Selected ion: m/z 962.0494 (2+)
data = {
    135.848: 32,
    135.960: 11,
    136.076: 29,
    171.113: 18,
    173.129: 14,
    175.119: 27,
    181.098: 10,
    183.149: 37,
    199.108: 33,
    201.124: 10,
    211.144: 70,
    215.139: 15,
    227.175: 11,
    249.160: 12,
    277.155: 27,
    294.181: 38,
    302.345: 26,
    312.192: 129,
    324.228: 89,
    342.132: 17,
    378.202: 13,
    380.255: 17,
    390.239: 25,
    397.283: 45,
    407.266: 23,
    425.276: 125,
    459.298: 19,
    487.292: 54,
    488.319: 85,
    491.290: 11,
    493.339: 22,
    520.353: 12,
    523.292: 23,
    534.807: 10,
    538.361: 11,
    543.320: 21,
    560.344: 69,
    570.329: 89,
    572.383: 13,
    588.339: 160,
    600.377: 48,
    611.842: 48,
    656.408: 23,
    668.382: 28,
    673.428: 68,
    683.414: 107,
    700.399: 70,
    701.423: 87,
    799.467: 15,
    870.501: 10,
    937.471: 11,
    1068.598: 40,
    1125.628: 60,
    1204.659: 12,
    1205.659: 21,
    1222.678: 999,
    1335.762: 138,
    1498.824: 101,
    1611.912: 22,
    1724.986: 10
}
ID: TPLLYLPGPTAVPDSILR (0.99)
PTMs: none
Chemical formula: C90H147N21O25
Error: -1.8 ppm
Backbone bonds with an ion: 12 of 17
Order not shown by the fragments: T1-P2, P9-T10, P13-D14, S15-L17
Matched peaks: 136.076 = immonium Y, 171.113 = a2, 173.129 = internal SI-CO, 175.119 = y1, 181.098 = b2-H2O, 183.149 = internal PL-CO, 199.108 = b2, 201.124 = internal SI, 211.144 = internal PL, 227.175 = internal LL, 249.160 = internal LY-CO, 277.155 = internal LY, 294.181 = b3-H2O, 312.192 = b3, 324.228 = internal PLL, 390.239 = internal LLY, 397.283 = a4, 407.266 = b4-H2O, 425.276 = b4, 487.292 = internal PLLY, 488.319 = y4, 534.807 = y10^2, 560.344 = a5, 570.329 = b5-H2O, 588.339 = b5, 600.377 = internal PLLYL, 611.842 = y12^2, 668.382 = y13^2, 673.428 = a6, 683.414 = b6-H2O, 700.399 = y6, 701.423 = b6, 799.467 = y7, 870.501 = y8, 1068.598 = y10, 1125.628 = y11, 1204.659 = y12-H2O, 1205.659 = y12-NH3, 1222.678 = y12, 1335.762 = y13, 1498.824 = y14, 1611.912 = y15, 1724.986 = y16

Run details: Sample origin: Giardia duodenalis assemblage B. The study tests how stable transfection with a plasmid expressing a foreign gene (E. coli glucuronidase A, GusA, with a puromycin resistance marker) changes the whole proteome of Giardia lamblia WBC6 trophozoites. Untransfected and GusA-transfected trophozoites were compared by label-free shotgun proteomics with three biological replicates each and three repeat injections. Sample details: strain: WBC6; material: trophozoites; genotype: wild type (untransfected); medium: modified TYI-S-33. The enzyme used for digestion was trypsin. Data were collected with HCD fragmentation on Q Exactive HF.